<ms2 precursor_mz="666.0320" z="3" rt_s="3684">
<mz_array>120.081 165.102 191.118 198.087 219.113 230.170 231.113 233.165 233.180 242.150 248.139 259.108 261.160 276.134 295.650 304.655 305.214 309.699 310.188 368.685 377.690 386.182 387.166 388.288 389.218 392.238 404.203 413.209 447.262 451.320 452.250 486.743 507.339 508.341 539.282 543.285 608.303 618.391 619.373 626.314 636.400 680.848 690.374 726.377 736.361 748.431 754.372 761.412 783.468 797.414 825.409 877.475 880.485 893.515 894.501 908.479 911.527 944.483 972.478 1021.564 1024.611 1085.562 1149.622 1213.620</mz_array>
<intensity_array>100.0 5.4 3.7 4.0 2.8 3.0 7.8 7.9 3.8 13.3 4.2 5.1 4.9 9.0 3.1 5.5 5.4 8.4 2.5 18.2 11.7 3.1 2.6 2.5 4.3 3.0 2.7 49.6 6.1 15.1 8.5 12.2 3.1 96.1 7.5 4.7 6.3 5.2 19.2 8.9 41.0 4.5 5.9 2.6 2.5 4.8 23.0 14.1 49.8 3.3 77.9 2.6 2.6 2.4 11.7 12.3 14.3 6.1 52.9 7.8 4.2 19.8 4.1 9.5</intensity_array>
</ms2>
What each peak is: y1 +K(+304.21) (451.32); y2 +G (508.34); y3 +Q (636.40); y4 +F (783.47); y4++ (392.24); y5 +Q (911.53); y6 +L (1024.61); b1 +(+304.21)-M(+15.99) (452.25); b2 +S (539.28); b3 +S (626.31); b4 +Q (754.37); b5 +A (825.41); b6 +F (972.48); b7 +L (1085.56); b8 +Q (1213.62); y3-H2O (618.39); y3-NH3 (619.37); y3-NH3++ (310.19); y5-NH3 (894.50); b3-H2O (608.30); b4-CH4SO (690.37); b4-H2O (736.36); b5-CH4SO (761.41); b6-CH4SO (908.48); b7-CH4SO (1021.56); b8-CH4SO (1149.62); a4 (726.38); a5 (797.41); a6 (944.48); AF-CO internal (191.12); AF internal (219.11); FL-CO internal (233.17); LQ internal (242.15); QF-CO internal (248.14); FL internal (261.16); QF internal (276.13); FLQ internal (389.22); Imm-F (120.08); whole tag (305.21)
Ranking:
1) (+304.21)-M(+15.99)SSQAFLQFQGK(+304.21) (99%)
Mods: a TMTpro tag on the N-terminus, oxidation on M1 and a TMTpro tag on K12
Calculated mass: 1995.0745 Da
Precursor mass error: -0.2 ppm
Matched intensity: 79%
Bonds covered: 11 of 11
Residues the ladder does not order: none

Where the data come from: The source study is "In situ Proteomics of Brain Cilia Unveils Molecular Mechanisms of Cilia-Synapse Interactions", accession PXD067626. Source species: Mus musculus. Proteins were cut into peptides with trypsin. Fragmentation = HCD.